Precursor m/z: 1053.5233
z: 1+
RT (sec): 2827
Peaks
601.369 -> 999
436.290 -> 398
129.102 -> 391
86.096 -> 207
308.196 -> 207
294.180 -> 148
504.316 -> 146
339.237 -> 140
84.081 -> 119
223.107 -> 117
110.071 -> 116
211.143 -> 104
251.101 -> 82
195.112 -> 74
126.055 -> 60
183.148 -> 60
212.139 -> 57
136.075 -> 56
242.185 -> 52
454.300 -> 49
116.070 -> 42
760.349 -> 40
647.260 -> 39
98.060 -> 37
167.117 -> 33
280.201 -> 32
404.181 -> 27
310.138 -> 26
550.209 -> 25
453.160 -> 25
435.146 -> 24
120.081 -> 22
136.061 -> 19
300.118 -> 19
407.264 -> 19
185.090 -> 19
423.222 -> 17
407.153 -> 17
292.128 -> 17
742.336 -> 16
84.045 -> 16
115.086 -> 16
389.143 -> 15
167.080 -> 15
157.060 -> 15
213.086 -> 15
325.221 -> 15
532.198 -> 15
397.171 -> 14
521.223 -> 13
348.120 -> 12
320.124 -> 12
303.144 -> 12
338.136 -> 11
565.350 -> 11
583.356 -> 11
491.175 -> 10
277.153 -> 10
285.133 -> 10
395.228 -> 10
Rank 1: SYSDPPLKF
Assignment confidence: very strong
Alternatives: none close
Mods: none; Molecular formula: C50H72N10O15; Theoretical neutral mass: 1052.5179 Da; Mass error: -1.7 ppm; Share of listed intensity explained: 75%; Bonds covered: 6 of 8; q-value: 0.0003; Residues the ladder does not order: S1-Y2, K8-F9
Peaks accounted for: 84.081 [imm K-17], 86.096 [imm L/I], 120.081 [imm F], 136.075 [imm Y], 167.117 [int PP-28], 183.148 [int PL-28], 185.090 [int DP-28], 195.112 [int PP], 211.143 [int PL], 213.086 [int DP], 223.107 [a2], 242.185 [int LK], 251.101 [b2], 294.180 [y2], 300.118 [int SDP], 308.196 [int PPL], 310.138 [a3], 338.136 [b3], 339.237 [int PLK], 397.171 [int SDPP], 407.264 [y3], 423.222 [int DPPL], 435.146 [b4-18], 436.290 [int PPLK], 453.160 [b4], 504.316 [y4], 532.198 [b5-18], 550.209 [b5], 601.369 [y5], 647.260 [b6], 742.336 [b7-18], 760.349 [b7]

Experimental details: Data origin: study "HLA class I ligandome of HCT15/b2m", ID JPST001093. The biological material was derived from Homo sapiens. The peptides under study were measured in the absence of a protease digestion step. Instrument: Q Exactive.